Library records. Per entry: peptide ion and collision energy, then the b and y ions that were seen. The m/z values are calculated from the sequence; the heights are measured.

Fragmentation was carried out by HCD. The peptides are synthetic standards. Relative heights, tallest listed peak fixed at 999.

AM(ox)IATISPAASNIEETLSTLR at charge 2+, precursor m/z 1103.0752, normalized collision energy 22
175.119 | 136 y1
219.080 | 190 b2
332.164 | 425 b3
389.251 | 108 y3
403.201 | 496 b4
476.283 | 180 y4
504.249 | 455 b5
617.333 | 803 b6
704.365 | 714 b7
819.457 | 100 y7
948.500 | 218 y8
1262.659 | 179 y11
1501.786 | 999 y14
1588.818 | 859 y15

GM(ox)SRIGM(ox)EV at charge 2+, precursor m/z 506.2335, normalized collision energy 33
118.086 | 650 y1
205.064 | 525 b2
309.655 | 160 b6(2+)
383.173 | 424 b7(2+)
448.197 | 685 b4
561.281 | 500 b5
618.303 | 471 b6
765.338 | 999 b7
807.403 | 955 y7
894.381 | 748 b8

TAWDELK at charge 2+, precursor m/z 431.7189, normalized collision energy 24
147.113 | 63 y1
173.092 | 577 b2
260.197 | 64 y2
345.676 | 88 y5(2+)
359.171 | 21 b3
381.195 | 45 y6(2+)
389.239 | 35 y3
474.198 | 6 b4
504.266 | 153 y4
690.346 | 999 y5
761.383 | 119 y6

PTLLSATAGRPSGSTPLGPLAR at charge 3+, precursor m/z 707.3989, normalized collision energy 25
175.119 | 17 y1
199.108 | 202 b2
312.192 | 270 b3
362.229 | 56 y7(2+)
425.276 | 208 b4
456.293 | 12 y4
484.780 | 92 y10(2+)
512.308 | 80 b5
513.314 | 36 y5
576.822 | 55 y12(2+)
583.345 | 50 b6
648.849 | 12 b14(2+)
654.873 | 27 y13(2+)
683.383 | 221 y14(2+)
684.393 | 62 b7
699.373 | 93 b15(2+)
718.902 | 187 y15(2+)
723.451 | 99 y7
755.430 | 26 b8
769.426 | 376 y16(2+)
804.441 | 12 b17(2+)
804.944 | 356 y17(2+)
848.460 | 999 y18(2+)
905.003 | 424 y19(2+)
961.545 | 377 y20(2+)
968.552 | 23 y10
1012.068 | 133 y21(2+)
1152.637 | 36 y12
1397.738 | 13 b15